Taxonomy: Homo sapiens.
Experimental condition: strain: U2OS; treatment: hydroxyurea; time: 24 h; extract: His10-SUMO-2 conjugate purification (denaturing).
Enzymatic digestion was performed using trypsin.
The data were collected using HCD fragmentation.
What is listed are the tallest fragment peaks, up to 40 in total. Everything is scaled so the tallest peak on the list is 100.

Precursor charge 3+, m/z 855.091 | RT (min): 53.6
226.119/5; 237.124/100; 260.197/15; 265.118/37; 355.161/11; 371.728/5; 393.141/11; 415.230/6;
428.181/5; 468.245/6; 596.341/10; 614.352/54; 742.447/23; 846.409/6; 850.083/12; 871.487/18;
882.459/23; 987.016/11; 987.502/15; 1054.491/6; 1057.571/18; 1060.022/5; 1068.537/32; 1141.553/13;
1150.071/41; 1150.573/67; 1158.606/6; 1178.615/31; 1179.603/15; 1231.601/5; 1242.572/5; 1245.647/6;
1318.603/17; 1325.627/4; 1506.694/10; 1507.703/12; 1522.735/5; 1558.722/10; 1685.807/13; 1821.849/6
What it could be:
1. TYYYNNRTLESTWEKPQELK (confidence 99%)
Modifications: none; Matched intensity: 76%; Species: Homo sapiens; Observed mass: 2562.251 Da
Ions assigned:
ion	m/z
y_2	260.197
y_5	614.352
y_6	742.447
y_6 2+	371.728
y_7	871.487
y_8	1057.571
y_9	1158.606
y_10	1245.647
y_16 2+	987.016
y_17 2+	1068.537
y_18 2+	1150.071
y_19 2+	1231.601
b_2	265.118
b_3	428.181
b_10	1318.603
b_12	1506.694
y_5-H2O	596.341
y_17-NH3 2+	1060.022
y_18-NH3 2+	1141.553
a_2	237.124
int(PQ)	226.119
int(PQE)	355.161
int(PQEL)	468.245
y_18 2+ isotope	1150.573
b_12 isotope	1507.703